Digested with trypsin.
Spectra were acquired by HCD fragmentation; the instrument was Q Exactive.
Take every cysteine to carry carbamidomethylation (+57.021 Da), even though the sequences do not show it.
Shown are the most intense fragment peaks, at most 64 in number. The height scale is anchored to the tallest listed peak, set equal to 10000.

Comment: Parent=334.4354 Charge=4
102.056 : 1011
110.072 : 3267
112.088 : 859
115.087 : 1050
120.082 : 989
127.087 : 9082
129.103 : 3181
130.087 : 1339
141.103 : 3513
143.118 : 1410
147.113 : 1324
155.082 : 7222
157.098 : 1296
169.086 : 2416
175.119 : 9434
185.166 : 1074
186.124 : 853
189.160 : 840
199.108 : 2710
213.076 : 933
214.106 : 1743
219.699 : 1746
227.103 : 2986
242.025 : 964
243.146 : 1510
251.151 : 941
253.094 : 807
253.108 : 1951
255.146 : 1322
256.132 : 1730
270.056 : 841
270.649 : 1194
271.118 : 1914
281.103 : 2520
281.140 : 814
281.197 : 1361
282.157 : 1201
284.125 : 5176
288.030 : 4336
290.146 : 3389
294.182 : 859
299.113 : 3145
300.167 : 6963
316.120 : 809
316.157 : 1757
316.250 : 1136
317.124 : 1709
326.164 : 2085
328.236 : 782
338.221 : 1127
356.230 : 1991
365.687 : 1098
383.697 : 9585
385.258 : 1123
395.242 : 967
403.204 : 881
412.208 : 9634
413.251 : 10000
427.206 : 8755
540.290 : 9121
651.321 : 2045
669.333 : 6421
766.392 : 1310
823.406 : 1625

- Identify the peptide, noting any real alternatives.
    K[+114.0429]GLVGPELHDR (prob. 0.99)

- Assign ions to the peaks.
  * 102.056 = imm(E)
* 110.072 = imm(H)
* 112.088 = imm(R-NH3)
* 127.087 = int(GP-CO)
* 129.103 = int(VG-CO)
* 155.082 = int(GP)
* 157.098 = int(VG)
* 175.119 = y1
* 199.108 = int(PE-CO)
* 214.106 = y3²⁺
* 227.103 = int(PE)
* 251.151 = int(LH)
* 253.094 = int(HD)
* 256.132 = y6³⁺
* 270.649 = y4²⁺
* 282.157 = b2-H2O
* 284.125 = int(GPE)
* 290.146 = y2
* 300.167 = b2
* 326.164 = y5-H2O²⁺
* 383.697 = y6²⁺
* 385.258 = a3
* 395.242 = b3-H2O
* 403.204 = y7-H2O²⁺
* 412.208 = y7²⁺
* 413.251 = b3
* 427.206 = y3
* 540.290 = y4
* 651.321 = y5-H2O
* 669.333 = y5
* 766.392 = y6
* 823.406 = y7